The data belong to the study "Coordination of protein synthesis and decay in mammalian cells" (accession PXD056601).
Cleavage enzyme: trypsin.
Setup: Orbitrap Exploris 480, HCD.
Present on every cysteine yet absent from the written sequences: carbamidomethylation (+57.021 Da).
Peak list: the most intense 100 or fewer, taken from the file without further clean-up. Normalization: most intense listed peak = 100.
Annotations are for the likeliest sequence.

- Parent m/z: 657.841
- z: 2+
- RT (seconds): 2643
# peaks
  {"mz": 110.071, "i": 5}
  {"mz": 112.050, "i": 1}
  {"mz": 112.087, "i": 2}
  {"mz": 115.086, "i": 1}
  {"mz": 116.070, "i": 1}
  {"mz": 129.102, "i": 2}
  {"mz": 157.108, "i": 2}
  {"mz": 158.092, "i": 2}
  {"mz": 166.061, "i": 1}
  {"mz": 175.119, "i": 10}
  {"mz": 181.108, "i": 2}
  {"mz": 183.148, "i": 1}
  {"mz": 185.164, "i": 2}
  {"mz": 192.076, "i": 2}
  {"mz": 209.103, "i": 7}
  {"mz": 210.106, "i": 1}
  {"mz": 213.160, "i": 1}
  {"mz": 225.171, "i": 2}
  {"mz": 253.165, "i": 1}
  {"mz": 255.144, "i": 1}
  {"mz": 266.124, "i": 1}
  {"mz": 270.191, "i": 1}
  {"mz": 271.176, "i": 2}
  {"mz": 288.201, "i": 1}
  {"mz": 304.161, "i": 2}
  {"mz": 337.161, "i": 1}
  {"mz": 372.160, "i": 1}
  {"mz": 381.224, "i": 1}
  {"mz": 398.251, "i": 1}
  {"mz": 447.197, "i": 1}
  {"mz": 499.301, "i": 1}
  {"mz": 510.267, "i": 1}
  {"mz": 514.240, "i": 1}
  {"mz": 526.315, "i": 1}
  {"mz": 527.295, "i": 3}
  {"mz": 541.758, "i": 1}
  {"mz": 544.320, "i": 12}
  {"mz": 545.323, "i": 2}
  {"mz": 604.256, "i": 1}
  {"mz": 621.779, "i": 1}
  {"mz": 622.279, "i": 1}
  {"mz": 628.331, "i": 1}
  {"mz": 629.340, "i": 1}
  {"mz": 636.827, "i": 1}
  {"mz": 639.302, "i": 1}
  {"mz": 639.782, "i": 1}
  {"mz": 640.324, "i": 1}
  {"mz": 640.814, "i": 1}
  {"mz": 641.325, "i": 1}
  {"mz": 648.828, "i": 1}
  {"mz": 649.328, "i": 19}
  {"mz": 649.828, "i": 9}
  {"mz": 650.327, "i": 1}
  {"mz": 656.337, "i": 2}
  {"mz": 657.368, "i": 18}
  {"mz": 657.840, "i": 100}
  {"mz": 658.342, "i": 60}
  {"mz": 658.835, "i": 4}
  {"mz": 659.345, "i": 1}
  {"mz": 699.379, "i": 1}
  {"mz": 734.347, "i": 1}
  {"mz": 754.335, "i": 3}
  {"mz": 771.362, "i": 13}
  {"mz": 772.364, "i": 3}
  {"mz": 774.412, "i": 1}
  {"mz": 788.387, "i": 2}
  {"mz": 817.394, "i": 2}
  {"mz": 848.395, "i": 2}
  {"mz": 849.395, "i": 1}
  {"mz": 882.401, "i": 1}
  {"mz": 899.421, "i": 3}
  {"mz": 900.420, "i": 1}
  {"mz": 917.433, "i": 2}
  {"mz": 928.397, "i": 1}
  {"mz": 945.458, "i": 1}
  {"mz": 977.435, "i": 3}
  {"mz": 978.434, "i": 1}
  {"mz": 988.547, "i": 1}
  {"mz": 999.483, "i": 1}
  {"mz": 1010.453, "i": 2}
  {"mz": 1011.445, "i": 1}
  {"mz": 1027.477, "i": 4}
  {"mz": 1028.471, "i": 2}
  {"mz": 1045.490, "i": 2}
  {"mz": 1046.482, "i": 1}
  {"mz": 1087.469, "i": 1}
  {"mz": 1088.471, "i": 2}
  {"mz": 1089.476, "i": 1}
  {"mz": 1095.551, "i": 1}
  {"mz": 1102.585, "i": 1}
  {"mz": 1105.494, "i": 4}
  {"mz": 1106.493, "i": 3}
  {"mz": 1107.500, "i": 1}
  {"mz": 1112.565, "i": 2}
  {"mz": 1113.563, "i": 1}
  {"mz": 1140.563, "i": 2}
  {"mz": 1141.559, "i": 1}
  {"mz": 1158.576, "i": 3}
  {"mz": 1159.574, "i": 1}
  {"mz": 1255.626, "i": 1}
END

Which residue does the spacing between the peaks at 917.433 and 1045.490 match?
Observed difference: 128.057. Matching residue: glutamine (Q). Residue mass: 128.059.

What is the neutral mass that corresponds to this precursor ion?
A neutral mass of 1313.667 Da follows from (m/z − 1.00728) × 2.

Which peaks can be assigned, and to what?
175.119  y1
288.201  y2
544.320  y4
788.387  y6
917.433  y7
1045.490  y8
1158.576  y9
270.191  b2
398.251  b3
527.295  b4
771.362  b6
899.421  b7
1027.477  b8
514.240  b8(2+)
1140.563  b9
157.108  y1-18
158.092  y1-17
271.176  y2-17
253.165  b2-17
381.224  b3-17
510.267  b4-17
639.302  b5-17
754.335  b6-17
882.401  b7-17
1010.453  b8-17
499.301  a4
999.483  a8
1112.565  a9
648.828  precursor-18(2+)
649.328  precursor-17(2+)
657.840  precursor(2+)
112.087  immonium R-17
545.323  y4 13C
649.828  precursor-17(2+) 13C
650.327  precursor-17(2+) 13C2
658.342  precursor(2+) 13C
772.364  b6 13C
900.420  b7 13C
1113.563  a9 13C
1141.559  b9 13C
1159.574  y9 13C

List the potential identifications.
RLQEEDQQLR
Assignment confidence: secure

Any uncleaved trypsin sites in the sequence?
1 altogether: after R1.

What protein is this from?
Growth factor receptor-bound protein 10 (Grb10, Q60760), residues 66 to 75.

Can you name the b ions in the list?
b2, b3, b4, b6, b7, b8 and b9.